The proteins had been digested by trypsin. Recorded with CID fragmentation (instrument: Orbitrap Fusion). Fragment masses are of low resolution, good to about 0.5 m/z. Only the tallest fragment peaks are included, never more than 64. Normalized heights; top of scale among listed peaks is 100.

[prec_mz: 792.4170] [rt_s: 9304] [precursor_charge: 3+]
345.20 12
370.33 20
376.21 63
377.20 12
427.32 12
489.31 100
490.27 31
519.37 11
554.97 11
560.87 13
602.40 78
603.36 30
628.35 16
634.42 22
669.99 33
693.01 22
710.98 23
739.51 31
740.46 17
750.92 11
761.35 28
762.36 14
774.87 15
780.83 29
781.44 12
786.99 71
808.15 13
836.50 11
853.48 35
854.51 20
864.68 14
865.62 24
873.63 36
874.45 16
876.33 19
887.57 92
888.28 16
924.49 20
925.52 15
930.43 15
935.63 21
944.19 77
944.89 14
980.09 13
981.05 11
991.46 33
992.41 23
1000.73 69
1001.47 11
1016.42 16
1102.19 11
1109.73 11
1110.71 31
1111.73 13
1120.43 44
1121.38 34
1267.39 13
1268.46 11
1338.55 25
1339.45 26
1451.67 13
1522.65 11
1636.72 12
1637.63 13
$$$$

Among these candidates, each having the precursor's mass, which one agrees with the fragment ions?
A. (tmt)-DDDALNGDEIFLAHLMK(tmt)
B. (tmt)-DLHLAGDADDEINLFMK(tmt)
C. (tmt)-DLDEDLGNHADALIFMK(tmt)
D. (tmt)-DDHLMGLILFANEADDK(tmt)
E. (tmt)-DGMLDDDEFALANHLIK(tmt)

Candidate E, (tmt)-DGMLDDDEFALANHLIK(tmt).

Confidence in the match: 99%
Peak assignments: 345.20 is b1, 370.33 is y4^2 or y8^3, 376.21 is y1, 377.20 is y1+i, 427.32 is y5^2, 489.31 is y2, 490.27 is y2+i, 519.37 is y7^2, 554.97 is y8^2, 560.87 is b8^2, 602.40 is y3, 603.36 is y3+i, 628.35 is y9^2 or b4-H2O, 634.42 is b9^2, 669.99 is b10^2, 693.01 is y10^2, 739.51 is y4, 740.46 is y4+i, 750.92 is y11^2, 761.35 is b5, 762.36 is b5+i, 808.15 is y12^2, 836.50 is y5-NH3, 853.48 is y5, 854.51 is y5+i, 865.62 is y13^2, 876.33 is b6, 887.57 is b14^2, 924.49 is y6, 925.52 is y6+i, 944.19 is b15^2, 991.46 is b7, 992.41 is b7+i, 1000.73 is b16^2, 1016.42 is y16^2, 1120.43 is b8, 1121.38 is b8+i, 1267.39 is b9, 1268.46 is b9+i, 1338.55 is b10, 1339.45 is b10+i, 1451.67 is b11, 1522.65 is b12, 1636.72 is b13, 1637.63 is b13+i